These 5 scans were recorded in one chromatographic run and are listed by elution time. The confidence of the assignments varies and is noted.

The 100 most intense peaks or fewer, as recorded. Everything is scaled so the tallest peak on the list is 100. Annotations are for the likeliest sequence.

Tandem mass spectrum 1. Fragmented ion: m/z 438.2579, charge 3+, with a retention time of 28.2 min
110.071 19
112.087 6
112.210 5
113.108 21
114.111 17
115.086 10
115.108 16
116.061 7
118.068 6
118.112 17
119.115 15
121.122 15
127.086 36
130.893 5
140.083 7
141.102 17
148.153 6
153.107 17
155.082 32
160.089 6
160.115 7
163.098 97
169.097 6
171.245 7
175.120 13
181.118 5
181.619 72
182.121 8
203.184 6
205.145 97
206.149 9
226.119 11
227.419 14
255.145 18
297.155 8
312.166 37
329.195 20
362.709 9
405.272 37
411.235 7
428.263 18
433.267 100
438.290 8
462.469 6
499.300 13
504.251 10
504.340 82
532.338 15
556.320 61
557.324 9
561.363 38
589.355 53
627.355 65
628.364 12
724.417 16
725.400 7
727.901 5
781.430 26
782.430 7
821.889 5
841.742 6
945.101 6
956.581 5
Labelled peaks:
y1 +R 175.120
y3 +GP 329.195
y4 +V 428.263
y5 +A 499.300
y6 +G 556.320
y7 +A 627.355
y8 +P 724.417
y8^2+ 362.709
y9 +G 781.430
b2 +[+304.2054]-GA 433.267
b3 +V 532.338
b4 +G 589.355
y2-NH3 255.145
y3-NH3 312.166
y4-NH3 411.235
a2 405.272
a3 504.340
a4 561.363
internal GP-CO 127.086
internal PA-CO 141.102
internal GP 155.082
internal PA 169.097
internal GPA 226.119
internal PAGA 297.155
R-NH3 immonium 112.087
reporter 113.108
reporter 114.111
reporter 115.108
reporter 118.112
reporter 119.115
reporter 121.122
y6 iso1 557.324
y7 iso1 628.364
y9 iso1 782.430
Top hit: [+304.2054]-GAVGPAGAVGPR
ID confidence: very strong
Specificity: one end was not made by the enzyme | Order not shown by the fragments: G1-A2, G10-P11

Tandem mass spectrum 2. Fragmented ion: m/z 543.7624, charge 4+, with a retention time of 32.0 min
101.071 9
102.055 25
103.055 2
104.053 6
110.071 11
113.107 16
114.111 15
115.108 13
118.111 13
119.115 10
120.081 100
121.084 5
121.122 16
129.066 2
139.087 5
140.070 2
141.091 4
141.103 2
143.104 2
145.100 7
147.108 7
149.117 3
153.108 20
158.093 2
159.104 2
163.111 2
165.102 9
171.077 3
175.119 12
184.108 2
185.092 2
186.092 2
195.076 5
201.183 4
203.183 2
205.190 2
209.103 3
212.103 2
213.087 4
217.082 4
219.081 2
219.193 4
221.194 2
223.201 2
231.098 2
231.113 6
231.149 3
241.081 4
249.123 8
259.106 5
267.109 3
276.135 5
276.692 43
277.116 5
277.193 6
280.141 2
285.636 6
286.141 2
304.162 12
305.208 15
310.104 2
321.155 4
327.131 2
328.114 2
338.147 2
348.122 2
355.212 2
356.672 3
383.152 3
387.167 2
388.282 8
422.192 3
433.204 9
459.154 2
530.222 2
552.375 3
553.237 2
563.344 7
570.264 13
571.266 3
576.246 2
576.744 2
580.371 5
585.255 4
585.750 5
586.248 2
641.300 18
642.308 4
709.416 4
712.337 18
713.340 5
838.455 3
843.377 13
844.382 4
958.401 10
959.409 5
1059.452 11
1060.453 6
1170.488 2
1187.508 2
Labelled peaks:
y1 +R 175.119
y2 +E 304.162
y3 +E 433.204
y4 +H 570.264
y4^2+ 285.636
y5 +A 641.300
y5^2+ 321.155
y6 +A 712.337
y6^2+ 356.672
y7 +M 843.377
y7^2+ 422.192
y8 +D 958.401
y9 +T 1059.452
y10 +Q 1187.508
b2 +K[+304.2054]F 580.371
b3 +E 709.416
b3^2+ 355.212
b4 +E 838.455
y1-NH3 158.093
y4-NH3 553.237
y10-NH3 1170.488
y10-H2O^2+ 585.255
y10-NH3^2+ 585.750
b2-NH3 563.344
a2 552.375
internal AH 209.103
internal TD 217.082
internal FE-CO 249.123
internal FE-H2O 259.106
internal HE 267.109
internal FQ 276.135
internal FE 277.116
internal AAH 280.141
internal AHE 338.147
internal TDM 348.122
Q immonium 101.071
E immonium 102.055
M immonium 104.053
H immonium 110.071
reporter 113.107
reporter 114.111
reporter 115.108
reporter 118.111
reporter 119.115
reporter 121.122
y4 iso1 571.266
y10-NH3^2+ iso1 586.248
y5 iso1 642.308
y6 iso1 713.340
y7 iso1 844.382
y8 iso1 959.409
y9 iso1 1060.453
Top hit: K[+304.2054]FEEFQTDMAAHEER
ID confidence: moderate
Other possibilities: [+304.2054]-KFEEFQTDMAAHEER - very weak
The peaks do not settle the modification site.

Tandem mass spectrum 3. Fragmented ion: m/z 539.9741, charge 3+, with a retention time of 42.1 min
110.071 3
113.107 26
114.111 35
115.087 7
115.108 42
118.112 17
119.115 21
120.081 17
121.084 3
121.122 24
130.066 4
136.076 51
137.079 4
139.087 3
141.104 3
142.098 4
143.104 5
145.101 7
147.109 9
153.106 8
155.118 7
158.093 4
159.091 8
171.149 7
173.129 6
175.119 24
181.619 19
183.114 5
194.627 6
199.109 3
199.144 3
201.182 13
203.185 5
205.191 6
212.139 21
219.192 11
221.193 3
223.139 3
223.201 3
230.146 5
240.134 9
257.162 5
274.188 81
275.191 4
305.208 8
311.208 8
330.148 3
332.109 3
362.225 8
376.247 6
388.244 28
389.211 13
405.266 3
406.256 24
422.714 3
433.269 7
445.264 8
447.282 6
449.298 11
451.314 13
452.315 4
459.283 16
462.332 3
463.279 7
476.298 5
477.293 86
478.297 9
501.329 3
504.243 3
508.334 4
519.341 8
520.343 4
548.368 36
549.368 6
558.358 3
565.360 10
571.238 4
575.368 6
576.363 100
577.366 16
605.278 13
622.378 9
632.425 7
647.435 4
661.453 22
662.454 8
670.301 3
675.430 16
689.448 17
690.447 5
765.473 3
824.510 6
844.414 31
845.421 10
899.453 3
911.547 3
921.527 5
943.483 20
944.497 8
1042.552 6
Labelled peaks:
y1 +R 175.119
y2 +V 274.188
y3 +D 389.211
y4 +D 504.243
y5 +T 605.278
y8 +GT[-18.0106]V 844.414
y8^2+ 422.714
y9 +V 943.483
y10 +V 1042.552
b1 +[+304.2054]-T 406.256
b2 +A 477.293
b3 +V 576.363
b4 +V 675.430
y1-NH3 158.093
y2-NH3 257.162
b2-H2O 459.283
b3-H2O 558.358
a2 449.298
a3 548.368
a4 647.435
internal T[-18.0106]V-CO 155.118
internal VV-CO 171.149
internal T[-18.0106]V 183.114
internal VV 199.144
internal VGT[-18.0106] 240.134
internal TDD 332.109
reporter 113.107
reporter 114.111
reporter 115.108
reporter 118.112
reporter 119.115
reporter 121.122
y2 iso1 275.191
b2 iso1 478.297
a3 iso1 549.368
b3 iso1 577.366
y8 iso1 845.421
Top hit: [+304.2054]-TAVVVGT[-18.0106]VTDDVR
ID confidence: moderate

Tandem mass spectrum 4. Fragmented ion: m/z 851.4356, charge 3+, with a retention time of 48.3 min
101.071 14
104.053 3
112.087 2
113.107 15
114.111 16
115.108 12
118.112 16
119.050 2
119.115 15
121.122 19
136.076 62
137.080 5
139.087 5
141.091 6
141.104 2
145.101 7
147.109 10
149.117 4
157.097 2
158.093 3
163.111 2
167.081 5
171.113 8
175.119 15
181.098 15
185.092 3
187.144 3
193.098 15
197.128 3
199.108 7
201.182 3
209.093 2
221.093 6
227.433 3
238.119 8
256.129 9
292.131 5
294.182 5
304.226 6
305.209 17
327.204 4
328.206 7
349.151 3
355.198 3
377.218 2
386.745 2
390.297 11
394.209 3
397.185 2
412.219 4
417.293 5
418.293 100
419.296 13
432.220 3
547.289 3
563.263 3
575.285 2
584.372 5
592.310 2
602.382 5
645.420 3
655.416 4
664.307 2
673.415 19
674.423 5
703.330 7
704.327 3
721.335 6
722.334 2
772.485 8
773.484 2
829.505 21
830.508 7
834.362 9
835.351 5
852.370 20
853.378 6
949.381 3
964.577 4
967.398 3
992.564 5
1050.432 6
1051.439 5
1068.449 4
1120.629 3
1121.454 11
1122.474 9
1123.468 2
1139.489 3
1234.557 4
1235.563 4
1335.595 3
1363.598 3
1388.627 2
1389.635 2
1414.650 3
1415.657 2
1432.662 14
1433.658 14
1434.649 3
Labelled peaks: no assignments
Top hit: unassigned

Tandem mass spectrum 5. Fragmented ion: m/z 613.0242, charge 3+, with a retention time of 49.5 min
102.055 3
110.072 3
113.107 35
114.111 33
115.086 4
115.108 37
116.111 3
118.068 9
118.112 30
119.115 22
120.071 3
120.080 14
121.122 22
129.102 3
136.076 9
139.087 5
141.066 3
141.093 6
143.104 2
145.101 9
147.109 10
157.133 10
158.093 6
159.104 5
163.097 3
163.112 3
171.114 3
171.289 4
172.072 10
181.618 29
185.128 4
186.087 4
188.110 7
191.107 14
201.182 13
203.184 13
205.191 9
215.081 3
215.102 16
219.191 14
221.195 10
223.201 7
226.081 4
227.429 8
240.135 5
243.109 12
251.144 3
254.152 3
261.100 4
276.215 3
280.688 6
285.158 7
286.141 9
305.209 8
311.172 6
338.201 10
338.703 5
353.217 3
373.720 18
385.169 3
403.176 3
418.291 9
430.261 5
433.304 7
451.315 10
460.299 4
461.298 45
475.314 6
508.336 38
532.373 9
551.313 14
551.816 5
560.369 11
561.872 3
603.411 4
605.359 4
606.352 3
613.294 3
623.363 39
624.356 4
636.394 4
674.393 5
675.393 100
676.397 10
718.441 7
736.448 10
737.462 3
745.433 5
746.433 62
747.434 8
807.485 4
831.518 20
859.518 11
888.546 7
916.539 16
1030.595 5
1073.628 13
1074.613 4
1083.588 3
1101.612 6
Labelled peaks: no assignments
Top hit: none found

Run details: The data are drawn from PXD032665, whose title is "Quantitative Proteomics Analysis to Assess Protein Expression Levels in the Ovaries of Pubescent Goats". The sample was obtained from Capra hircus. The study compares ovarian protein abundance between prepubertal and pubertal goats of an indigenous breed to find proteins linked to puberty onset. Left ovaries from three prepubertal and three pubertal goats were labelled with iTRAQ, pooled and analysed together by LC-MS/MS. Experimental condition: strain: Anhui white goat; material: ovary; itraq mix: prepubertal and pubertal ovaries. Protease for the digest: trypsin. Run on Q Exactive HF.